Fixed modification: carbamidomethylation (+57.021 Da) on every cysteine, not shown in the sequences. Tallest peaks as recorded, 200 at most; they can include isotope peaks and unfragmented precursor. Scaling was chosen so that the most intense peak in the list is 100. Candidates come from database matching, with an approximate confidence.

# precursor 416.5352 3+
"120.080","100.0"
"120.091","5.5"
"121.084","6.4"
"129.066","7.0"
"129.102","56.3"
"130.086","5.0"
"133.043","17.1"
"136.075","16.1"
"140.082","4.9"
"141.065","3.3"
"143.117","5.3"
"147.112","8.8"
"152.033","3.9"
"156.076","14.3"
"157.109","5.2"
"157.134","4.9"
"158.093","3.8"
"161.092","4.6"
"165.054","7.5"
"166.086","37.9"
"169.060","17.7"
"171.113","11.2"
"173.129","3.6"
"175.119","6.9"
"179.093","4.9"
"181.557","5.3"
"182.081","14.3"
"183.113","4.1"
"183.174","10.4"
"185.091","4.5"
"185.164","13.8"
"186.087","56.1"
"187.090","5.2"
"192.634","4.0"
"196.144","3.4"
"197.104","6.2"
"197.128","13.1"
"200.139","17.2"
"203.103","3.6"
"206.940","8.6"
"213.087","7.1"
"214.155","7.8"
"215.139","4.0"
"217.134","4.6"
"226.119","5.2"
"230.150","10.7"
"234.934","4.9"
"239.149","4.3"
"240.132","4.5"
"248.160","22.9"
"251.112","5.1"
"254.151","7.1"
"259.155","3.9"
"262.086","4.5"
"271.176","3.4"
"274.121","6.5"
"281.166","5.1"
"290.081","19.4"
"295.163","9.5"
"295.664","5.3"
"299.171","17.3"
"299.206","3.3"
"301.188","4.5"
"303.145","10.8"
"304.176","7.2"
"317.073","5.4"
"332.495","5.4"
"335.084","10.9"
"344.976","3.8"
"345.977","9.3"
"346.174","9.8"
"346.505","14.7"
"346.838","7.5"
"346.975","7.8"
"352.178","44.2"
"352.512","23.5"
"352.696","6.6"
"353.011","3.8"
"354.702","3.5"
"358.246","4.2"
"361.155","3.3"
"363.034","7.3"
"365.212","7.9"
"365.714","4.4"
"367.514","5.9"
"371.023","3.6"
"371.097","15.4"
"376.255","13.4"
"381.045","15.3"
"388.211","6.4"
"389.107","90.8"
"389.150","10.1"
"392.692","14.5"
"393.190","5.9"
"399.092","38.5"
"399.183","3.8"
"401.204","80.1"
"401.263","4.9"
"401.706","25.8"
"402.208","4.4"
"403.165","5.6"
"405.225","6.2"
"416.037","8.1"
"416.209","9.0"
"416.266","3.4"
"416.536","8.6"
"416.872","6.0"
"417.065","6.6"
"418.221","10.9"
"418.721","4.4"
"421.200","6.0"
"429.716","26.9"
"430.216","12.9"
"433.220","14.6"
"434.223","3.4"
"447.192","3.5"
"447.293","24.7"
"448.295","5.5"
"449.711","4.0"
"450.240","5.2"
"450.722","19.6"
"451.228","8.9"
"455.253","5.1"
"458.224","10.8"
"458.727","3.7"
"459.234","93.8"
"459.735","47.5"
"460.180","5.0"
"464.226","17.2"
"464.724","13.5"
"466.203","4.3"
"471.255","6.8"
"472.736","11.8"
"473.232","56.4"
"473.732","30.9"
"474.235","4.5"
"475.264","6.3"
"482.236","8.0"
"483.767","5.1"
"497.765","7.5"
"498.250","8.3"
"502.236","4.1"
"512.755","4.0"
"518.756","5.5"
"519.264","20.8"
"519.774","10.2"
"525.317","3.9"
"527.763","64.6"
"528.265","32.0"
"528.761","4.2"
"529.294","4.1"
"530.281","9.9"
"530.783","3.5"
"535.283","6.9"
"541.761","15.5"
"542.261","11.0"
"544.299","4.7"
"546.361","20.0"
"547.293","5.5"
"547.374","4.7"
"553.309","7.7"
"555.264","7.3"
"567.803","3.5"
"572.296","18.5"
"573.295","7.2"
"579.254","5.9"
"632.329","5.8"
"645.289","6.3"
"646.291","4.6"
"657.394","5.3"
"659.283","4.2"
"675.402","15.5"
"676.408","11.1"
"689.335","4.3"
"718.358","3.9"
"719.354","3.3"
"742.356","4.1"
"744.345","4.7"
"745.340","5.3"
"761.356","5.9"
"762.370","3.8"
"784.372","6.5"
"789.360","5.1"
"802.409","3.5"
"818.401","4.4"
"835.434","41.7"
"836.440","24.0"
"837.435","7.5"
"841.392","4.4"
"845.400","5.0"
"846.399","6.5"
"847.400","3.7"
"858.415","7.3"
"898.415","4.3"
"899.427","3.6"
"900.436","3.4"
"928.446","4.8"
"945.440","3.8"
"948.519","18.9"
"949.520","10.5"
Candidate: RFERPDGSHF
Estimated confidence: 99%
PTMs: none; Formula: C55H78N18O16; Theoretical neutral mass: 1246.5843 Da; Matched intensity: 26%; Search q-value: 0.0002; Observed mass: 1246.584 Da
Fragment annotation:
120.080 → imm. F
401.204 → b6^2+
473.232 → b8^2+
166.086 → y1
473.732 → b8^2+ isotope
429.716 → b7^2+
401.706 → b6^2+ isotope
572.296 → b4-17
464.226 → b8-18^2+
541.761 → b9^2+
433.220 → b3
392.692 → b6-17^2+
464.724 → b8-18^2+ isotope
430.216 → b7^2+ isotope
542.261 → b9^2+ isotope
303.145 → y2
295.163 → b4^2+
416.536 → prec^3+
858.415 → b7
304.176 → b2
573.295 → b4-17 isotope
784.372 → b6-17
121.084 → imm. F isotope
405.225 → a3
421.200 → b7-17^2+
416.872 → prec^3+ isotope
393.190 → b6-17^2+ isotope
295.664 → b4^2+ isotope
474.235 → b8^2+ 2nd isotope
402.208 → b6^2+ 2nd isotope
841.392 → b7-17
659.283 → y6
945.440 → b8
399.183 → y7-18^2+
447.192 → y4
434.223 → b3 isotope

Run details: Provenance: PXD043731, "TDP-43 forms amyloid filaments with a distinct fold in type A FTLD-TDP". The biological source of the sample is Homo sapiens. The proteins underwent chymotrypsin digestion. The measurements used Orbitrap Eclipse as the mass spectrometer and HCD for fragmentation.